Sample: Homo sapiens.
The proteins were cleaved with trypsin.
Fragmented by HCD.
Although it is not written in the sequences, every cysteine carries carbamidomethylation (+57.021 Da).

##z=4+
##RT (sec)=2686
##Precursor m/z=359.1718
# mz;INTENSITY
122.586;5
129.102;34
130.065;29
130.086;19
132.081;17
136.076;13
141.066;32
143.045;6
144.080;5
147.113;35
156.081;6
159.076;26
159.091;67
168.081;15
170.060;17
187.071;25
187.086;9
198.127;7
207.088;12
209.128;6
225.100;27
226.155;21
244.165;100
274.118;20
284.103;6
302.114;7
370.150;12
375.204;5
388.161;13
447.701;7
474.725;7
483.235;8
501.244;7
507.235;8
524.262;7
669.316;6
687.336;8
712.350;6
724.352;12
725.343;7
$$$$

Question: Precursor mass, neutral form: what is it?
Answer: First m/z − 1.00728, then × 4: 1432.658 Da.

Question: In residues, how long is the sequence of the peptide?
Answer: The peptide has 11 residues.

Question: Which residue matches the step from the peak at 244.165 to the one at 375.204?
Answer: Gap 131.039: methionine (M), residue mass 131.040.

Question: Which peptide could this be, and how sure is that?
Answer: ADWLSHYWMPK
How sure: 0.99
Competing matches: nothing close

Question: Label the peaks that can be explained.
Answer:
147.113 y1 +K
244.165 y2 +P
122.586 y2 2+
375.204 y3 +M
724.352 y5 +YW
474.725 y7 2+ +SH
187.071 b2 +AD
129.102 y1-H2O
130.086 y1-NH3
226.155 y2-H2O
159.076 a2
207.088 int(SH-H2O)
225.100 int(SH)
274.118 int(DW-CO)
302.114 int(DW)
370.150 int(SHY-H2O)
388.161 int(SHY)
501.244 int(LSHY)
524.262 int(WLSH)
136.076 imm(Y)
159.091 imm(W)

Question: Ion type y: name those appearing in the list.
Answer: y1, y2, y3, y5 and y7.

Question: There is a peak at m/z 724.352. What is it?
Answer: That peak, m/z 724.352, is y5: the last 5 residues (YWMPK), charge 1+.

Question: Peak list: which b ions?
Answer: b2.

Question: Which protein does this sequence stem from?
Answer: Asparagine synthetase [glutamine-hydrolyzing] (ASNS, P08243), residues 530 to 540.